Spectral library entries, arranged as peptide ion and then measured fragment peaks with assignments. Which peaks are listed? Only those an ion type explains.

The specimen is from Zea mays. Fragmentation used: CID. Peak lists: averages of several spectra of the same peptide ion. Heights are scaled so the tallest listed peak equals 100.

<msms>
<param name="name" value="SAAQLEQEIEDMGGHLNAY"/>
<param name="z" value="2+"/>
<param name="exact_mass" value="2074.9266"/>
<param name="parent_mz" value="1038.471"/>
<mzs>358.166 443.256 453.235 454.223 471.249 582.278 583.264 600.290 617.296 674.318 711.326 728.346 731.336 839.378 840.365 857.388 862.375 912.401 923.905 924.406 939.409 947.921 952.461 959.420 970.471 977.403 1029.450 1029.948 1099.511 1106.443 1214.541 1219.526 1348.572 1476.625</mzs>
<intensities>47.2 16.9 13.1 20.0 68.7 14.4 21.7 86.8 18.5 31.4 13.8 50.2 100.0 16.2 19.7 79.8 39.6 32.4 25.3 32.0 16.6 53.9 10.8 36.2 60.6 61.1 33.6 98.6 30.4 68.1 17.1 33.3 19.2 16.7</intensities>
<label>"b(4)+" "a(5)+" "b(5)-H2O+" "b(5)-NH3+" "b(5)+" "b(6)-H2O+" "b(6)-NH3+" "b(6)+" "y(5)+" "y(6)+" "b(7)-NH3+" "b(7)+" "y(7)+" "b(8)-H2O+" "b(8)-NH3+" "b(8)+" "y(8)+" "b(17)++" "y(16)++" "y(16)++ isotope" "b(18)-NH3++" "b(18)++" "b(9)-H2O+" "y(17)++" "b(9)+" "y(9)+" "precursor-H2O++" "precursor-NH3++" "b(10)+" "y(10)+" "b(11)+" "y(11)+" "y(12)+" "y(13)+"</label>
</msms>
Posterior probability: 0.99

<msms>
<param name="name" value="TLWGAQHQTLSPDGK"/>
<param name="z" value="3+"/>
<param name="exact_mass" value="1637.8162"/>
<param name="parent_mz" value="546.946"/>
<mzs>416.209 503.238 591.292 616.321 619.802 703.831 704.327 712.839 717.370 718.362 845.425 982.482</mzs>
<intensities>31.0 31.9 13.7 7.4 60.1 10.0 34.2 100.0 23.7 13.6 21.3 13.3</intensities>
<label>"y(4)+" "y(5)+" "y(11)++" "y(6)+" "y(12)++" "y(13)-H2O++" "y(13)-NH3++" "y(13)++" "y(7)+" "y(7)+ isotope" "y(8)+" "y(9)+"</label>
</msms>
Posterior probability: 0.99

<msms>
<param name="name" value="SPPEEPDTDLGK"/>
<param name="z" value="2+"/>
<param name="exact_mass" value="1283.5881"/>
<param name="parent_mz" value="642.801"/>
<mzs>533.283 540.221 550.749 599.278 745.359 874.409 1003.443 1100.494</mzs>
<intensities>10.3 8.4 23.1 43.3 35.4 11.9 13.0 100.0</intensities>
<label>"y(5)+" "b(5)+" "y(10)++" "y(11)++" "y(7)+" "y(8)+" "y(9)+" "y(10)+"</label>
</msms>
Posterior probability: 0.99